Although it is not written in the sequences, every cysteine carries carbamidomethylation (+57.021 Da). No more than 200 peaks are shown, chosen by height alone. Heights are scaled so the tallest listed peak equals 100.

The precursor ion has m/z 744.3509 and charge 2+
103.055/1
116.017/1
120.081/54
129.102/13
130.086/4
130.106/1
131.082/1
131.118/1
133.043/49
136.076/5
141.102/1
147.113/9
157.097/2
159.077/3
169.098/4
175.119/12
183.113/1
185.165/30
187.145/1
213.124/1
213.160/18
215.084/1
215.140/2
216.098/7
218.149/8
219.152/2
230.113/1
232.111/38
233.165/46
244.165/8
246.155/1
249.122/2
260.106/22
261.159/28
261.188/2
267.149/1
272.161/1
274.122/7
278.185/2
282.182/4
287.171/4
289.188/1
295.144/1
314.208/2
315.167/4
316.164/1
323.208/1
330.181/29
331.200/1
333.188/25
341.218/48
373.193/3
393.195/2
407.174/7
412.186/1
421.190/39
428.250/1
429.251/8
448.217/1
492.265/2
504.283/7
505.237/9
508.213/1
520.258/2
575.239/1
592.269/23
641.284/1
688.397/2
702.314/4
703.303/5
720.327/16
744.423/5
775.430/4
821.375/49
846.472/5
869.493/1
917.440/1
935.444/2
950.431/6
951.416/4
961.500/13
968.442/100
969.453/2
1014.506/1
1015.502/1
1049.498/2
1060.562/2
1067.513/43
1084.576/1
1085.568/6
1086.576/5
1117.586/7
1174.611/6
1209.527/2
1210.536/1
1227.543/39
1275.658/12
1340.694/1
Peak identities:
- y1, 175.119
- y2, 246.155
- y3, 333.188
- y4, 448.217
- y5, 505.237
- y6, 592.269
- y7, 720.327
- y8, 821.375
- y9, 968.442
- y10, 1067.513
- y11, 1227.543
- b2, 261.159
- b3, 421.190
- b4, 520.258
- y3-NH3, 316.164
- y6-NH3, 575.239
- y7-H2O, 702.314
- y7-NH3, 703.303
- y9-H2O, 950.431
- y9-NH3, 951.416
- y10-H2O, 1049.498
- y11-H2O, 1209.527
- a2, 233.165
- a3, 393.195
- a4, 492.265
- internal-SA-CO, 131.082
- internal-SA, 159.077
- internal-QS, 216.098
- internal-TQ, 230.113
- internal-CV-CO, 232.111
- internal-FT, 249.122
- internal-CV, 260.106
- internal-LC, 274.122
- internal-LCV, 373.193
- internal-CVF, 407.174
- imm F, 120.081
- imm C(cam), 133.043
- y9 M+1, 969.453
- y11-H2O M+1, 1210.536
Suggested sequence: FLCVFTQSGDSAR (prob. 99%)
Calculated mass: 1486.6875 Da; Precursor error: -0.1 ppm; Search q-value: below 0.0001; Observed mass: 1486.687 Da; Order not shown by the fragments: F1-L2
Likely co-fragmented peptide: VLTGGVDASALYPPK, charge 2, m/z 744.41; its peaks: y1 147.113, b2 213.160, y2 244.165, b3 314.208, y3 341.218, b5 428.250, y4 504.283, y7 775.430, y8 846.472, y9 961.500, y10 1060.562, y11 1117.586, y12 1174.611, y13 1275.658

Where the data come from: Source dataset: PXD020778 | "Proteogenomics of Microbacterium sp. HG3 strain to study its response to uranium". The sample was taken from Microbacterium sp. Recorded for this sample: strain: HG3. The digesting enzyme was trypsin. These spectra were measured on Q Exactive HF.